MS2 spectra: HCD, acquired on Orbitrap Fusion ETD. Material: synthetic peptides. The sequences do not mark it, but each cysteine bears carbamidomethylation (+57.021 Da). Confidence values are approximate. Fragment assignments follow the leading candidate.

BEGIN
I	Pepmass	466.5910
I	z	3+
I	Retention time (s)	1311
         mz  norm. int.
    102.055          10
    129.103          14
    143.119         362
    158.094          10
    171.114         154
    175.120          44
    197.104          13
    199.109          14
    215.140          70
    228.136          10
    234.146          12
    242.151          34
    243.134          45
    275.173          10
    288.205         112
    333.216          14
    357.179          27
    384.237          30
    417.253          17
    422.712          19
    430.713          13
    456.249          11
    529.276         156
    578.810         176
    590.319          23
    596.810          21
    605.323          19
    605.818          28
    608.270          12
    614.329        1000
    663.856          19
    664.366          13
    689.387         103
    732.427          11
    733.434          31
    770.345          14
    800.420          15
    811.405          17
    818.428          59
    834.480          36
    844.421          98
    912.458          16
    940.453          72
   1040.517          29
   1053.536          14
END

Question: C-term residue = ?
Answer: Residue: arginine (R).

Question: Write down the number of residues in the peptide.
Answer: The peptide has 13 residues.

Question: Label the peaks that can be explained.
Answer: 175.120 y1; 288.205 y2; 417.253 y3; 844.421 y7; 422.712 y7(2+); 529.276 y9(2+); 578.810 y10(2+); 614.329 y11(2+); 171.114 b2; 242.151 b3; 158.094 y1-NH3; 1040.517 y9-NH3; 605.323 y11-H2O(2+); 605.818 y11-NH3(2+); 143.119 a2; 215.140 EL-CO internal; 228.136 AVG internal; 243.134 EL internal; 384.237 AVGR internal; 102.055 imm(E)

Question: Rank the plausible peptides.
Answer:
#1 AVAVGRPSNEELR | 99%

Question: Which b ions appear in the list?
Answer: b2 and b3.

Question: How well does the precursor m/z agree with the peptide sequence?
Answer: The calculated value is m/z 466.5880, and the resulting error is +6.4 ppm.

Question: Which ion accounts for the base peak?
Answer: The ion y11(2+) gives the peak at m/z 614.329; it corresponds to the last 11 residues (AVGRPSNEELR), charge 2+.